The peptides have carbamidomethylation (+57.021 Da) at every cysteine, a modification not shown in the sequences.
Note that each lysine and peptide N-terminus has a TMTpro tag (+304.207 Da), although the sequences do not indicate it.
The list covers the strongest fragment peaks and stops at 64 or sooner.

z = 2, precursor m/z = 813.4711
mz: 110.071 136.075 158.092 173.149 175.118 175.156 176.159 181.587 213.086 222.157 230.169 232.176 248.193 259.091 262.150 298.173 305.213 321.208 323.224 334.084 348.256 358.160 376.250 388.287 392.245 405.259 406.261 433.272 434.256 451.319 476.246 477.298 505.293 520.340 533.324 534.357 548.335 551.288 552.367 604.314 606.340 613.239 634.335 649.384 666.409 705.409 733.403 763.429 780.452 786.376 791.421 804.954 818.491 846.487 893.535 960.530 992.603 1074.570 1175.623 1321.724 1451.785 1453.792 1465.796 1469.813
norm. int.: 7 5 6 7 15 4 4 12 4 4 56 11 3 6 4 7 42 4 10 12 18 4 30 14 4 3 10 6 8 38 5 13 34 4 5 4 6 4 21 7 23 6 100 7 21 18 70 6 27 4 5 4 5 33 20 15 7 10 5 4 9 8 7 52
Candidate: AEEVINNTK
Estimated confidence: 99%
Runners-up: nothing close
Modified residues: only the fixed ones
Matched intensity: 63%
From protein: Structural maintenance of chromosomes protein 4 (Smc4, Q8CG47)
Position in protein: 967-975
Species: Mus musculus
Observed mass: 1624.928 Da
Fragment ions:
mz,ion
259.091,internal-EE
305.213,whole tag
348.256,a1
358.160,internal-EEV
376.250,b1
451.319,y1
477.298,a2
505.293,b2
534.357,y2-H2O
552.367,y2
606.340,a3
634.335,b3
649.384,y3-NH3
666.409,y3
705.409,a4
733.403,b4
763.429,y4-NH3
780.452,y4
804.954,precursor-NH3++
818.491,a5
846.487,b5
893.535,y5
960.530,b6
992.603,y6
1074.570,b7
1175.623,b8

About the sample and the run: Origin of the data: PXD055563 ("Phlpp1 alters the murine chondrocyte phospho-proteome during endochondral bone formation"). Taxon: Mus musculus. Sample details: material: chondrocytes; extract: total protein (unenriched); fraction: 11. Proteins were subjected to digestion with trypsin. Mass spectrometer: Orbitrap Fusion Lumos.